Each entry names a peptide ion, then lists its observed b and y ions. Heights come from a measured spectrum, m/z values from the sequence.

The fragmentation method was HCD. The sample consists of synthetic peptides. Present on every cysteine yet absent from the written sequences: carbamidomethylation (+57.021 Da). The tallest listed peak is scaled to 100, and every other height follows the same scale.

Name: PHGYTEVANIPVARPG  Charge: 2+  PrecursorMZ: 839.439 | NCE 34
173.092 13 y2
235.119 100 b2
292.140 15 b3
329.193 4 y3
400.230 5 y4
455.204 8 b4
556.251 3 b5
596.352 43 y6
685.294 6 b6
709.436 7 y7
784.362 6 b7
790.913 14 y15(2+)
823.478 16 y8
855.400 2 b8
894.516 36 y9
969.442 5 b9
993.584 22 y10
1082.526 4 b10
1122.627 17 y11
1223.674 28 y12
1386.738 16 y13
1443.759 52 y14
1580.818 3 y15

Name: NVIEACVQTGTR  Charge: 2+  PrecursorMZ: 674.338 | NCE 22
175.119 4 y1
214.119 100 b2
276.167 5 y2
327.203 54 b3
333.188 13 y3
434.236 20 y4
446.719 3 y8(2+)
456.245 28 b4
511.240 2 y9(2+)
527.282 16 b5
562.294 28 y5
567.782 78 y10(2+)
617.316 4 y11(2+)
661.363 19 y6
687.313 7 b6
786.381 8 b7
821.393 45 y7
892.431 60 y8
914.440 5 b8
1015.488 5 b9
1021.473 93 y9
1072.509 2 b10
1134.557 78 y10

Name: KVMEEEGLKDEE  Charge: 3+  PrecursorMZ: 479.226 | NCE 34
148.060 100 y1
228.171 12 b2
317.158 2 y5(2+)
359.211 29 b3
392.130 4 y3
488.254 30 b4
520.225 50 y4
580.287 9 b10(2+)
617.296 39 b5
633.309 12 y5
644.808 5 b11(2+)
690.330 36 y6
746.339 5 b6
803.360 7 b7
819.373 4 y7
916.444 5 b8

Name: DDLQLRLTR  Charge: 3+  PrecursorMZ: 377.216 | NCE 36
175.119 100 y1
231.061 13 b2
273.180 18 y4(2+)
276.167 28 y2
329.722 71 y5(2+)
389.251 49 y3
393.751 87 y6(2+)
450.293 96 y7(2+)
507.806 21 y8(2+)

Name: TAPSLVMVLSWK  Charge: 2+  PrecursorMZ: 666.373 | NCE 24
173.092 4 b2
420.224 3 y3
533.308 2 y4
569.329 1 b6
580.331 100 y10(2+)
615.849 2 y11(2+)
632.377 2 y5
763.417 6 y6
862.486 8 y7
975.570 4 y8
1062.602 4 y9
1159.654 11 y10

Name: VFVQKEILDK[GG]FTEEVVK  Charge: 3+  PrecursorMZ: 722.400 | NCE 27
147.113 16 y1
246.181 10 y2
247.144 56 b2
345.250 5 y3
346.213 8 b3
474.292 8 y4
547.298 18 y8(2+)
603.335 11 y5
604.812 19 y9(2+)
657.874 8 b10(2+)
661.354 13 y10(2+)
704.383 43 y6
717.896 5 y11(2+)
731.409 15 b6
781.932 2 b12(2+)
782.417 4 y12(2+)
844.493 21 b7
846.464 27 y13(2+)
851.451 42 y7
910.494 27 y14(2+)
910.975 32 b14(2+)
957.577 12 b8
960.028 90 y15(2+)
960.509 100 b15(2+)
1010.044 3 b16(2+)
1033.562 19 y16(2+)
1072.604 10 b9
1093.589 9 y8
1208.616 11 y9
1321.700 5 y10
1434.784 3 y11
1563.826 3 y12

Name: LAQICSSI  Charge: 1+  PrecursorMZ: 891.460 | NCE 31
185.128 12 b2
219.134 3 y2
306.166 2 y3
313.187 100 b3
426.271 17 b4
466.197 16 y4
579.281 5 y5
586.302 6 b5
673.334 2 b6
707.339 2 y6
760.366 2 b7

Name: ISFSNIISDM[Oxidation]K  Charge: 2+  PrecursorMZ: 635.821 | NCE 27
147.113 13 y1
201.123 46 b2
294.148 37 y2
348.192 4 b3
409.175 12 y3
418.713 2 y7(2+)
435.224 9 b4
462.229 10 y8(2+)
496.207 71 y4
535.763 56 y9(2+)
549.267 13 b5
579.279 24 y10(2+)
609.291 100 y5
662.351 14 b6
722.375 36 y6
775.435 4 b7
836.418 49 y7
923.450 56 y8
977.494 4 b9
1070.519 50 y9
1157.551 45 y10

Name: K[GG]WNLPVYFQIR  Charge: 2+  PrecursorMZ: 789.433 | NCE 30
175.119 4 y1
288.203 2 y2
416.262 4 y3
429.224 13 b2
543.267 12 b3
563.330 6 y4
656.351 25 b4
726.393 8 y5
825.462 5 y6
852.473 2 b6
922.515 100 y7
1015.536 2 b7
1035.599 18 y8
1149.641 43 y9
1335.721 7 y10

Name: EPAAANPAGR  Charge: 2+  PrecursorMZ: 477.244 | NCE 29
175.119 4 y1
227.103 2 b2
232.140 7 y2
257.640 4 y5(2+)
293.159 2 y6(2+)
303.178 5 y3
328.677 2 y7(2+)
400.230 100 y4
412.722 12 y9(2+)
514.273 82 y5
585.310 87 y6
656.347 30 y7
727.385 48 y8

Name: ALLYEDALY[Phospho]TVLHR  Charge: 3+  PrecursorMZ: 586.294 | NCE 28
175.119 11 y1
185.128 56 b2
298.213 11 b3
312.178 18 y2
425.262 16 y3
491.250 10 y7(2+)
526.768 7 y8(2+)
584.282 23 y9(2+)
625.378 19 y5
648.803 30 y10(2+)
730.334 100 y11(2+)
786.877 77 y12(2+)
868.408 36 y6
981.492 25 y7
1052.529 15 y8
1167.556 21 y9
1296.598 11 y10

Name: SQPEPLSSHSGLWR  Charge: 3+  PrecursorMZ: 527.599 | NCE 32
175.119 3 y1
216.098 27 b2
361.198 2 y2
378.201 3 y6(2+)
421.717 2 y7(2+)
465.233 10 y8(2+)
521.775 8 y9(2+)
531.304 4 y4
570.301 100 y10(2+)
618.336 12 y5
634.823 4 y11(2+)
683.349 16 y12(2+)
755.395 8 y6
842.427 10 y7
929.459 25 y8
1042.543 6 y9
1139.596 27 y10
1268.638 2 y11